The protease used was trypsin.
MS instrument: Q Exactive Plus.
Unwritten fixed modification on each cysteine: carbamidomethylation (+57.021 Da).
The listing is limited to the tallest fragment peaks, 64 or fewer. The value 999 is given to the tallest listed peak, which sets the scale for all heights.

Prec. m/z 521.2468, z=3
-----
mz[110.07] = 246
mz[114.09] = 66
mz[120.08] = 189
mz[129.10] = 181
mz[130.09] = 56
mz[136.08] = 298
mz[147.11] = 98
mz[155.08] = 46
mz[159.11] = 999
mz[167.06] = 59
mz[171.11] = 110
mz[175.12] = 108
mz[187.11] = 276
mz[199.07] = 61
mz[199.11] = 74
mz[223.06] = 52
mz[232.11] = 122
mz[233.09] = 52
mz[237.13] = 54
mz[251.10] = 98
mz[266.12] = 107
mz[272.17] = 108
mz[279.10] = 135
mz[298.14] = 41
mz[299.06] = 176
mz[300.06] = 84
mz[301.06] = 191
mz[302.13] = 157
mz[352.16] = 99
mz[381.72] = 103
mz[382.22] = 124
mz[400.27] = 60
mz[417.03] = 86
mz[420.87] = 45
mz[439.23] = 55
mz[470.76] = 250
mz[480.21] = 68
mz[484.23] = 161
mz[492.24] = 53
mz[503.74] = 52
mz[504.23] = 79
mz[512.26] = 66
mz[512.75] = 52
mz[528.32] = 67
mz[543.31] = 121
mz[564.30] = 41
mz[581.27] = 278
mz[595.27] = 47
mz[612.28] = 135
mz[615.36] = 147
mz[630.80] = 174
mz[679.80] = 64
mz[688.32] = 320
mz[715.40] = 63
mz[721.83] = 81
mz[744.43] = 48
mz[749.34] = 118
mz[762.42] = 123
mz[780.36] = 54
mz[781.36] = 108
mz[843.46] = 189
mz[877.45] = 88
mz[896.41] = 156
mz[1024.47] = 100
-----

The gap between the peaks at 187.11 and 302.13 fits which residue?
The residue mass of aspartate (D) is 115.03, which matches the gap of 115.02.

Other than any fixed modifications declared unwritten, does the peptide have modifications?
Modifications to report: none.

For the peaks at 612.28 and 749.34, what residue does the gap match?
The spacing comes out at 137.06. That corresponds to histidine (H), residue mass 137.06.

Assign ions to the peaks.
110.07 -> immonium H | 120.08 -> immonium F | 159.11 -> a2 | 187.11 -> b2 | 237.13 -> internal-VH | 266.12 -> internal-HQ | 302.13 -> b3 | 352.16 -> internal-DVH | 420.87 -> y10+++ | 484.23 -> y4 | 492.24 -> y12+++ | 503.74 -> y8-H2O++ | 504.23 -> y8-NH3++ | 512.26 -> internal-VHQF | 581.27 -> y9++ | 612.28 -> y5 | 630.80 -> y10++ | 679.80 -> y11-NH3++ | 688.32 -> y11++ | 749.34 -> y6 | 781.36 -> prec++ | 896.41 -> y7 | 1024.47 -> y8

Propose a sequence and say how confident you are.
SVDVHQFHQGHRD
Reliability: secure, 99%
Runners-up: -